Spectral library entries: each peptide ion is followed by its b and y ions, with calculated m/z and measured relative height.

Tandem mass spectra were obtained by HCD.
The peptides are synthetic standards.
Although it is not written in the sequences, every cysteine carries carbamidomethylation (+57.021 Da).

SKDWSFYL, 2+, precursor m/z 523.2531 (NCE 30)
  132.102,98 y1
  216.134,14 b2
  295.165,100 y2
  331.161,17 b3
  517.241,17 b4
  604.273,17 b5
  751.341,79 b6
  914.404,31 b7

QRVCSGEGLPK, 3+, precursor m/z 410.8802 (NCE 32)
  147.113,18 y1
  244.166,100 y2
  272.637,2 b4(2+)
  285.167,9 b2
  357.250,3 y3
  384.235,16 b3
  414.271,17 y4
  543.314,7 y5
  551.787,2 y10(2+)
  600.335,9 y6
  631.298,1 b5
  687.367,8 y7
  688.320,6 b6
  847.398,2 y8
  874.384,4 b8

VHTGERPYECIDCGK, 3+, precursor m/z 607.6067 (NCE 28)
  147.113,2 y1
  204.134,3 y2
  237.135,42 b2
  338.182,5 b3
  364.165,14 y3
  479.192,2 y4
  592.276,1 y5
  615.272,2 b10(2+)
  649.287,1 y10(2+)
  713.808,1 y11(2+)
  729.328,4 b12(2+)
  742.319,21 y12(2+)
  752.307,2 y6
  792.843,100 y13(2+)
  861.372,3 y14(2+)
  1141.465,1 y9

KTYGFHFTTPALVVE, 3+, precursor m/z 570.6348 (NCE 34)
  148.060,100 y1
  230.150,1 b2
  247.129,55 y2
  346.197,1 y3
  491.743,3 b8(2+)
  542.267,12 b9(2+)
  590.793,6 b10(2+)
  597.303,3 b5
  626.311,77 b11(2+)
  682.854,45 b12(2+)
  732.388,10 b13(2+)
  734.362,3 b6
  881.430,3 b7
  982.478,3 b8
  1083.526,6 b9
  1251.616,7 b11
  1364.700,3 b12

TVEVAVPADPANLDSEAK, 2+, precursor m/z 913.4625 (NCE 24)
  201.123,3 b2
  330.166,8 b3
  429.234,7 b4
  500.271,31 b5
  599.340,18 b6
  614.296,6 y12(2+)
  663.830,3 y13(2+)
  944.468,12 y9
  1059.495,2 y10
  1130.532,2 y11
  1227.585,100 y12
  1326.654,8 y13
  1397.691,6 y14

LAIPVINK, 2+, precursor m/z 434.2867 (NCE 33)
  147.113,11 y1
  185.128,56 b2
  261.156,41 y2
  285.684,21 y5(2+)
  298.213,2 b3
  342.226,2 y6(2+)
  473.308,15 y4
  570.361,100 y5
  683.445,15 y6

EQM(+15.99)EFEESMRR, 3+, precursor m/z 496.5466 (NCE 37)
  175.119,66 y1
  231.634,4 y3(2+)
  258.108,4 b2
  275.150,67 y4(2+)
  339.671,57 y5(2+)
  404.193,73 y6(2+)
  477.727,100 y7(2+)
  542.248,86 y8(2+)
  549.293,5 y4
  615.766,13 y9(2+)
  678.335,6 y5
  807.378,13 y6

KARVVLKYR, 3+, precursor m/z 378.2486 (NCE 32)
  175.119,43 y1
  233.642,2 y3(2+)
  277.692,2 b5(2+)
  290.184,2 y4(2+)
  338.182,33 y2
  356.240,2 b3
  389.253,2 y6(2+)
  398.282,7 b7(2+)
  455.309,2 b4
  466.277,41 y3
  502.822,100 y8(2+)
  554.377,8 b5
  579.361,27 y4
  667.461,9 b6
  678.430,8 y5
  777.498,8 y6

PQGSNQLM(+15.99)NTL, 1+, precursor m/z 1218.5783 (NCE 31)
  226.119,29 b2
  283.140,22 b3
  370.172,26 b4
  484.215,67 b5
  612.274,100 b6
  725.358,93 b7
  872.393,26 b8
  986.436,21 b9

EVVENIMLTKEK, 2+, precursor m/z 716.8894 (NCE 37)
  147.113,10 y1
  229.118,100 b2
  276.155,16 y2
  328.187,9 b3
  404.250,26 y3
  457.229,4 b4
  488.778,2 y8(2+)
  505.298,36 y4
  571.272,4 b5
  602.834,3 y10(2+)
  618.382,30 y5
  684.356,5 b6
  749.423,44 y6
  862.507,16 y7
  976.550,25 y8
  1105.592,23 y9
  1204.661,17 y10